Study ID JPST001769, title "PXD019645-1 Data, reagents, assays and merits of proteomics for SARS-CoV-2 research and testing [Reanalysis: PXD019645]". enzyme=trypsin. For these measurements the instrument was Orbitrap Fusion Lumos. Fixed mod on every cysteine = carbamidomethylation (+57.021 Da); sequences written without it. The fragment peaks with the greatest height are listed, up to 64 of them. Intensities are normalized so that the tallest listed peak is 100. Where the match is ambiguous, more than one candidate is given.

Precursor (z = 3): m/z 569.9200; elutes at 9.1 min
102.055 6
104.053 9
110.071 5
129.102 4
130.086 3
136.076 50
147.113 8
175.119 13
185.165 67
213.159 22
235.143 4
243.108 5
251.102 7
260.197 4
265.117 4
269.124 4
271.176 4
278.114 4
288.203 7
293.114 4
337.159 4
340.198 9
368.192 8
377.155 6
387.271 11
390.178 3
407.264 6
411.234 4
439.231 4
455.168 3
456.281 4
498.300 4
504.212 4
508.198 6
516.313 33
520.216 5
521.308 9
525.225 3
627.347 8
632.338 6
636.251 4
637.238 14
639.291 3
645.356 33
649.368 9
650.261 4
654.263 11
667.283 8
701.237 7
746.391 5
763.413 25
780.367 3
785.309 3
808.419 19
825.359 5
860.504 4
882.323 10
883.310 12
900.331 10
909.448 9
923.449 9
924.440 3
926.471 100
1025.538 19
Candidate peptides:
  QAHGMEMDYEEVIR	very strong
PTMs: none | Calculated mass: 1706.7392 Da | Precursor error: -0.6 ppm | Bond coverage: 10 of 13 | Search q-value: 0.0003 | Precursor neutral mass: 1706.738 Da
Annotation: 102.06 [immonium E] | 104.05 [immonium M] | 110.07 [immonium H] | 136.08 [immonium Y] | 175.12 [y1] | 185.17 [internal-VI-CO] | 213.16 [internal-VI] | 265.12 [internal-YE-CO] | 271.18 [y2-NH3] | 288.20 [y2] | 293.11 [internal-YE] | 337.16 [b3] | 377.16 [b4-NH3] | 387.27 [y3] | 455.17 [internal-HGME] | 498.30 [y4-H2O] | 508.20 [b5-NH3] | 516.31 [y4] | 525.23 [b5] | 627.35 [y5-H2O] | 636.25 [b6-H2O] | 637.24 [b6-NH3] | 645.36 [y5] | 654.26 [b6] | 785.31 [b7] | 808.42 [y6] | 882.32 [b8-H2O] | 883.31 [b8-NH3] | 900.33 [b8] | 923.45 [y7]